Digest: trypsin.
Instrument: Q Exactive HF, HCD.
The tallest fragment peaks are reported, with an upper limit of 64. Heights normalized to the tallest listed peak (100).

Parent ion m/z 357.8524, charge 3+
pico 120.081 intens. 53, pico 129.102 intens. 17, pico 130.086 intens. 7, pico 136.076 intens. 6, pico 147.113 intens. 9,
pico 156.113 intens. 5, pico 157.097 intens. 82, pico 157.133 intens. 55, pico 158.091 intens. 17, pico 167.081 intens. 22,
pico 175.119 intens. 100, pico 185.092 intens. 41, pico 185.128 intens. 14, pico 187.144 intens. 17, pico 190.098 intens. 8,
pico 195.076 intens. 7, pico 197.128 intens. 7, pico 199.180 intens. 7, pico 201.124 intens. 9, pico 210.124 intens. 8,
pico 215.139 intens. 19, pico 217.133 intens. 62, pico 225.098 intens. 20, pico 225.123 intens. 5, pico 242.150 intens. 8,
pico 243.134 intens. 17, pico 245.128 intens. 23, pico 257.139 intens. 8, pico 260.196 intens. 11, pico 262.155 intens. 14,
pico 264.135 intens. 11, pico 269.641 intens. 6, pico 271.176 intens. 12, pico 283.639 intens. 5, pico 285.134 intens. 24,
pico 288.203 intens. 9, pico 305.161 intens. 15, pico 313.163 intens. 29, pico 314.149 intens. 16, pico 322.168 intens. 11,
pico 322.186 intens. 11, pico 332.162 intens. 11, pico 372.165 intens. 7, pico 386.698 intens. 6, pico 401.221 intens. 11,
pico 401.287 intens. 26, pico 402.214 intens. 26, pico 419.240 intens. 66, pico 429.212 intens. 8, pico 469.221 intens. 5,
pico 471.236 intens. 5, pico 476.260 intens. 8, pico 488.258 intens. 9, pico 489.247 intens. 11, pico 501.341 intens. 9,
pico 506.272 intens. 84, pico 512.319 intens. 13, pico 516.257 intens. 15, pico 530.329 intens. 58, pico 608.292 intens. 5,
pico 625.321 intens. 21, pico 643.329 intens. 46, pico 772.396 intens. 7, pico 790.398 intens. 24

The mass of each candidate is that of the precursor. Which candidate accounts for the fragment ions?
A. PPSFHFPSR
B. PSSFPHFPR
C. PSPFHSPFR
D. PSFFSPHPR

Option C, PSPFHSPFR.

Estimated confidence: very strong, 99%
Identified fragments:
120.081 Imm-F
157.097 a2
158.091 y1-NH3
167.081 b2-H2O
175.119 y1
185.092 b2
210.124 y3^2+
225.098 internal HS
245.128 y4-NH3^2+
257.139 internal FH-CO
264.135 b3-H2O
283.639 b5^2+
285.134 internal FH
305.161 y2-NH3
313.163 y5-H2O^2+
314.149 internal SPF-H2O
322.168 y5^2+
322.186 y2
332.162 internal SPF
372.165 internal FHS
386.698 y6-H2O^2+
402.214 y3-NH3
419.240 y3
429.212 b4
469.221 internal SPFH
488.258 y4-H2O
489.247 y4-NH3
506.272 y4
625.321 y5-H2O
643.329 y5
790.398 y6